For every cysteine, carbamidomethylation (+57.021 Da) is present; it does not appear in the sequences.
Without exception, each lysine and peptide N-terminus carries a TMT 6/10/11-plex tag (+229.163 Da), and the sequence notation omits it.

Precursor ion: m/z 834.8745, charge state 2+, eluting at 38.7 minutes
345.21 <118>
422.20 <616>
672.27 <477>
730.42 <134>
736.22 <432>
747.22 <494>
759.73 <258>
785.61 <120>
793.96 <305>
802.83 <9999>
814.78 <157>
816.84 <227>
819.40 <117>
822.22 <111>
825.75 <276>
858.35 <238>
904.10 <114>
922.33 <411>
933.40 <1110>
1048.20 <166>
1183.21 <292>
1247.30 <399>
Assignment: DM(+15.99)EDSVPLDCSR (prob. 90%)
Intensity explained: 23% | Backbone bonds with an ion: 4 of 11 | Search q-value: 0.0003 | Neutral mass: 1667.734 Da
Matched peaks: 933.40 = y8; 422.20 = y3; 747.22 = y6; 736.22 = b4; 922.33 = b6; 1247.30 = b9; 825.75 = p-18^2; 345.21 = b1

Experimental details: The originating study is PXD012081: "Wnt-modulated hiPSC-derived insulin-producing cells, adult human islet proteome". The sample was taken from Homo sapiens. Sample conditions: run type: fraction series; material: hiPSC-derived pancreatic endocrine cells and adult pancreatic islets (mixed in TMT pool); extract: basic pH reversed-phase peptide fraction. Proteins were proteolysed with trypsin. Mass spectrometer Orbitrap Fusion, fragmentation CID. Fragment m/z values are accurate only to about 0.5.